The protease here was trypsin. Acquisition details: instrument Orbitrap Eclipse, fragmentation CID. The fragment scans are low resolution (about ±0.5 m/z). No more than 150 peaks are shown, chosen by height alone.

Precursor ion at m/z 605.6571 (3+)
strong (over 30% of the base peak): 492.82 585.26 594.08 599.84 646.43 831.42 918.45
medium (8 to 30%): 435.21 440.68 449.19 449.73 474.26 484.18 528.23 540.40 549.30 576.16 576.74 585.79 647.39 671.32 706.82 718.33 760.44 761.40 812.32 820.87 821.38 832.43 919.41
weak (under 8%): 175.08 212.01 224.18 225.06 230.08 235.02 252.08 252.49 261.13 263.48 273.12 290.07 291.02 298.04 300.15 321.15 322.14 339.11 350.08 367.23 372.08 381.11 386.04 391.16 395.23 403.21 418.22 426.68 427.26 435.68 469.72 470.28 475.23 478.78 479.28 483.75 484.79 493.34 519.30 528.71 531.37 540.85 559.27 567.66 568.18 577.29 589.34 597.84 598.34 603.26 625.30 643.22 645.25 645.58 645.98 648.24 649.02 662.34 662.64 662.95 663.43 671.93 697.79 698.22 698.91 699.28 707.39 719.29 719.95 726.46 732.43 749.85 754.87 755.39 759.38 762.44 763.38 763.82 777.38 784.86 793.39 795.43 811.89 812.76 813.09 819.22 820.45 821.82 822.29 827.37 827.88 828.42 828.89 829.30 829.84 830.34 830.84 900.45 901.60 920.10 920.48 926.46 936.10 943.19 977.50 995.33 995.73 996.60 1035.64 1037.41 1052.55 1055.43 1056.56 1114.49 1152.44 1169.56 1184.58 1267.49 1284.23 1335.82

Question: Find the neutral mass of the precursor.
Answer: 1813.949 Da; that is (m/z − 1.00728) times 3.

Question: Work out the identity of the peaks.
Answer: {"175.08": "y(1)", "403.21": "y(3)", "474.26": "y(4)", "718.33": "y(6)", "831.42": "y(7)", "918.45": "y(8)", "528.23": "y(9)++", "585.26": "y(10)++", "418.22": "b(1)", "531.37": "b(2)", "646.43": "b(3)", "760.44": "b(4)", "449.19": "b(5)++", "492.82": "b(6)++", "549.30": "b(7)++", "671.32": "b(9)++", "706.82": "b(10)++", "763.38": "b(11)++", "820.87": "b(12)++", "900.45": "y(8)-H2O", "519.30": "y(9)-H2O++", "483.75": "b(6)-H2O++", "540.40": "b(7)-H2O++", "597.84": "b(8)-H2O++", "811.89": "b(12)-H2O++", "576.74": "y(10)-NH3++ or y(10)-H2O++", "599.84": "precursor-H2O+++", "475.23": "y(4) iso1", "647.39": "b(3) iso1", "719.29": "y(6) iso1", "761.40": "b(4) iso1", "832.43": "y(7) iso1", "901.60": "y(8)-H2O iso1", "919.41": "y(8) iso1"}

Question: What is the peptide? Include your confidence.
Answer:
- [TMTpro]-LIDNHSLDEAIDR	very high, 99%

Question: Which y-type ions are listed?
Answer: y1, y3, y4, y6, y7, y8, y9 and y10.

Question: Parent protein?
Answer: ATP-dependent zinc metalloprotease FtsH (ftsH, A0A291QCN8), residues 387 to 399.